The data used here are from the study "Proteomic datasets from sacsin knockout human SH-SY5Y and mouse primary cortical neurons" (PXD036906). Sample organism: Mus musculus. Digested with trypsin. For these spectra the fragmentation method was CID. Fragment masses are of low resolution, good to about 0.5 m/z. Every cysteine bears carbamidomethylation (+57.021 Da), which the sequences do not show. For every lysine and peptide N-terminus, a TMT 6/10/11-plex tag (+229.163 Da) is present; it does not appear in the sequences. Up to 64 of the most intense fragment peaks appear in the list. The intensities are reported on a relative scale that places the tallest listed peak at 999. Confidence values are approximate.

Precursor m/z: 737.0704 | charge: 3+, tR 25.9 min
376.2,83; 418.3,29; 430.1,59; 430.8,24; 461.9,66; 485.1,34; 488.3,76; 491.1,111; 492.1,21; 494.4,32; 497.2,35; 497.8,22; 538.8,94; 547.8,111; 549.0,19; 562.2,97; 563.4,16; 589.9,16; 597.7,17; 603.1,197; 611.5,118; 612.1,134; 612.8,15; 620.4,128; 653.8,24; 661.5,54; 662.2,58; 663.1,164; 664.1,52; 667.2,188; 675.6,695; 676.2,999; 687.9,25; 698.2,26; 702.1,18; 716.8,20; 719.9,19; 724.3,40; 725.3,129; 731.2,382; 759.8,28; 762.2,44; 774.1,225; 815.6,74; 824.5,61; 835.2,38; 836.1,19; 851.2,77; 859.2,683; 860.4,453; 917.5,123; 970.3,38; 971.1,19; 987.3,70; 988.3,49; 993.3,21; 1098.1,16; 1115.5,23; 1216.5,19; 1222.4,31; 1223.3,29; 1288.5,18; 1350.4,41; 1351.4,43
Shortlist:
#1 QGPVSHSATQQPVTADK	99%
Mods: only the fixed ones
Calculated mass: 2208.1904 Da
Share of listed intensity explained: 72%
Bond coverage: 11 of 16
From protein: WW domain-containing adapter protein with coiled-coil (Wac, Q924H7)
Precursor neutral mass: 2208.189 Da
Assigned peaks:
376.2 → y1
430.1 → y6++
491.1 → y2
492.1 → y2 iso1
497.2 → b8++
538.8 → b9-H2O++
547.8 → b9++
562.2 → y3
563.4 → y3 iso1
603.1 → b10-H2O++ or b10-NH3++
611.5 → b10++ or b4
663.1 → y4
664.1 → y4 iso1
667.2 → b11-NH3++ or b11-H2O++
676.2 → b11++
687.9 → y11++
698.2 → b5
724.3 → b12++
731.2 → prec-H2O+++
762.2 → y5
774.1 → b13++
824.5 → b14++
835.2 → b6
836.1 → b6 iso1
859.2 → y6
860.4 → y6 iso1
917.5 → b16++ or y16-H2O++
987.3 → y7
988.3 → y7 iso1
993.3 → b8
1115.5 → y8
1216.5 → y9
1222.4 → b10
1223.3 → b10 iso1
1350.4 → b11
1351.4 → b11 iso1